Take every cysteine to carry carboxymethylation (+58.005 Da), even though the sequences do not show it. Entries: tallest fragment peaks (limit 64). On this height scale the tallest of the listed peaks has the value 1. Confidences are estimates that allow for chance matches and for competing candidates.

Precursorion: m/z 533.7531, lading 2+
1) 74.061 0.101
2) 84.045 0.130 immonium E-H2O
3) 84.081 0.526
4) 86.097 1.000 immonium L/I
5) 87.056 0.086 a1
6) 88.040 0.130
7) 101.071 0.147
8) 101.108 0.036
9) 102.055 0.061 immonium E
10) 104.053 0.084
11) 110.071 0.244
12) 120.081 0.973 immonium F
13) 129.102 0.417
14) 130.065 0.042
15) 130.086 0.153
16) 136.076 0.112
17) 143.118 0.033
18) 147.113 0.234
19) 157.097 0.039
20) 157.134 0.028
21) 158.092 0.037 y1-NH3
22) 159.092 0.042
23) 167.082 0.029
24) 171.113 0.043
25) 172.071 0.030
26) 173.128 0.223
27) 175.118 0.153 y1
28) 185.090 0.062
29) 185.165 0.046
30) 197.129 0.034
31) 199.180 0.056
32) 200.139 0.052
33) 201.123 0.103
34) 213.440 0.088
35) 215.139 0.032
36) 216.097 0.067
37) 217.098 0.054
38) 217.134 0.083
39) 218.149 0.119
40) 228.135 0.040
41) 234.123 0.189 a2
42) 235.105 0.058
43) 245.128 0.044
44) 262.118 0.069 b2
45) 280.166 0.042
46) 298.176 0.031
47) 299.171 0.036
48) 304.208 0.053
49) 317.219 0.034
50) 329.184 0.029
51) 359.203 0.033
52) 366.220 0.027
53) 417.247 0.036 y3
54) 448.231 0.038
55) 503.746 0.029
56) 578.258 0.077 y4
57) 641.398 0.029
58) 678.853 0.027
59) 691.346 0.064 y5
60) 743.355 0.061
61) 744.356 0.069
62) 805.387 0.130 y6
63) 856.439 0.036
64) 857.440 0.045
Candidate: NFNICLER
Est. probability: 0.98
Alternatives: -
Modifications: only the fixed ones; Calculated monoisotopic mass: 1065.4913 Da; Explained intensity: 41%; Backbone bonds with an ion: 5 of 7; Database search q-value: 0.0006; Precursor neutral mass: 1065.492 Da; Residues the ladder does not order: N1-F2, L6-E7

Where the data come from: The study's record names Callithrix jacchus and Mus musculus. Conditions of this sample: health: normal; time: adult; extract: postsynaptic density fraction. Digestion of the proteins employed trypsin. The instrument was Q Exactive HF-X, and the fragmentation method was HCD.